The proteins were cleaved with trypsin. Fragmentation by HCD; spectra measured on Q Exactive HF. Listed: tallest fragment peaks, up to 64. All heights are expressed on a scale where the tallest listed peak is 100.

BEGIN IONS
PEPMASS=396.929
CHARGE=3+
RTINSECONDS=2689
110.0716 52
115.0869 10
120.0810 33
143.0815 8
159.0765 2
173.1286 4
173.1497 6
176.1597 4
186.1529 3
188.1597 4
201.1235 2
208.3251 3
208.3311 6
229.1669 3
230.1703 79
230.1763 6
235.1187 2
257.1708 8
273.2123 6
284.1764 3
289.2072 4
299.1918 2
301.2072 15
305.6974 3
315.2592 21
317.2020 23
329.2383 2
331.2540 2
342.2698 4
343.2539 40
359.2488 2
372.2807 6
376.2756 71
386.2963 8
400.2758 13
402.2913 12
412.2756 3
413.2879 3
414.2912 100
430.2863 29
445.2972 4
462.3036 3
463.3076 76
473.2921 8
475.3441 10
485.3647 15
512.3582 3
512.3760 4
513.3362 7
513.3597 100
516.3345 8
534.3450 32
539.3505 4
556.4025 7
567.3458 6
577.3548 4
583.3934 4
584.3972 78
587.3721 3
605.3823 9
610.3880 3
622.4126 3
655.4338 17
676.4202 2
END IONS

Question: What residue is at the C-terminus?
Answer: It is lysine (K).

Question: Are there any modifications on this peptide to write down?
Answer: Yes, the following: a TMT 6/10/11-plex tag on the N-terminus and a TMT 6/10/11-plex tag on K8.

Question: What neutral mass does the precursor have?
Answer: With 1.00728 as the proton mass, (m/z − 1.00728) × 3 = 1187.765 Da.

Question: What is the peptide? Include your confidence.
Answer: (tmt)-IAVAAASK(tmt)
How sure: 90%

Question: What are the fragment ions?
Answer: AA-CO internal 115.0869; AA internal 143.0815; AS internal 159.0765; intact tag 230.1703; a_1+ 315.2592; b_1+ 343.2539; y_1-NH3+ 359.2488; y_1+ 376.2756; a_2+ 386.2963; b_2+ 414.2912; y_2-H2O+ 445.2972; y_2+ 463.3076; a_3+ 485.3647; b_3+ 513.3597; y_3-H2O+ 516.3345; y_3+ 534.3450; a_4+ 556.4025; b_4+ 584.3972; y_4-H2O+ 587.3721; y_4+ 605.3823; b_5+ 655.4338; y_5+ 676.4202

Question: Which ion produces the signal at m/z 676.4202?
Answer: The annotation at m/z 676.4202 is y_5+, which stands for the last 5 residues (AAASK), charge 1+.

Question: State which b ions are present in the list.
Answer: b1, b2, b3, b4 and b5.